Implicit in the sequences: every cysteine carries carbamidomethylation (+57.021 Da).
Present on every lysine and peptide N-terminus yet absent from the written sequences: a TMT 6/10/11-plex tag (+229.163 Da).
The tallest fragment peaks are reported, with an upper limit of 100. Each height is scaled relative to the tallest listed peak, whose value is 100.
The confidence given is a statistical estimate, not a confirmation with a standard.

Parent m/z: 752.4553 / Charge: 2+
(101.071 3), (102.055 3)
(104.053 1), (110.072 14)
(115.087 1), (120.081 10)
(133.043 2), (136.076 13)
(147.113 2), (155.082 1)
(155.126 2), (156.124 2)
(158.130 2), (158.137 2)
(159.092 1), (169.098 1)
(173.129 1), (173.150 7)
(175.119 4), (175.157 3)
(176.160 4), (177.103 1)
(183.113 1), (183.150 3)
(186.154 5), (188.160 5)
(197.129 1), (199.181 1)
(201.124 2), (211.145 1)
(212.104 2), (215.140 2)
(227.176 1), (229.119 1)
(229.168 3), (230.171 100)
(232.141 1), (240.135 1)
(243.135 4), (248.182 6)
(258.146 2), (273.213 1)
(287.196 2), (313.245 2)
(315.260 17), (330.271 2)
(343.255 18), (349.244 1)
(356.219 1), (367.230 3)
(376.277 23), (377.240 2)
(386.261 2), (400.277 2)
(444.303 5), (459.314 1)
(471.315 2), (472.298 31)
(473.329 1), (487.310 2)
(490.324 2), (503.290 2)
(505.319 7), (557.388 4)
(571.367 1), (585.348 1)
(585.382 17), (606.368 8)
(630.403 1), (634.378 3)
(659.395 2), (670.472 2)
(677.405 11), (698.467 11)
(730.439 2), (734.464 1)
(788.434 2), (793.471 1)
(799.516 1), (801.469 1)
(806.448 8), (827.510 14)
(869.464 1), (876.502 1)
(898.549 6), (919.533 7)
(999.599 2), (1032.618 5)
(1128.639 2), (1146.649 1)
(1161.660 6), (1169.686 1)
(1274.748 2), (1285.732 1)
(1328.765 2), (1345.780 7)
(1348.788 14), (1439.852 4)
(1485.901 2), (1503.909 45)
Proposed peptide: IELLEATEK - high, 99%
Theoretical neutral mass: 1502.8962 Da | Protein match: Structural maintenance of chromosomes protein 5 (SMC5, Q8IY18) | Taxon: Homo sapiens
Explained peaks: 102.055 -> immonium E, 230.171 -> tag ion, 315.260 -> a1+, 343.255 -> b1+, 356.219 -> internal-ELL, 376.277 -> y1+, 444.303 -> a2+, 472.298 -> b2+, 487.310 -> y2-H2O+, 505.319 -> y2+, 557.388 -> a3+, 585.382 -> b3+, 606.368 -> y3+, 659.395 -> y4-H2O+, 670.472 -> a4+, 677.405 -> y4+, 698.467 -> b4+, 788.434 -> y5-H2O+, 799.516 -> a5+, 806.448 -> y5+, 827.510 -> b5+, 898.549 -> b6+, 919.533 -> y6+, 999.599 -> b7+, 1032.618 -> y7+, 1128.639 -> b8+, 1161.660 -> y8+, 1503.909 -> precursor+

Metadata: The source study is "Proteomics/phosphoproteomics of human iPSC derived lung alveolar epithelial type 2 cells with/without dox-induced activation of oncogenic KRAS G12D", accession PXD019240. Taxonomy: Homo sapiens. The sample: strain: iPSC line with NKX2-1 GFP and SFTPC tdTomato reporters; material: iPSC-derived alveolar epithelial type 2 cells; genotype: doxycycline-inducible KRAS G12D in AAVS1; extract: whole proteome; tmt mix: doxycycline vs vehicle. Digestion: trypsin. Analysis was carried out on Q Exactive HF-X. Note that fragments of known charge are reported as if singly charged.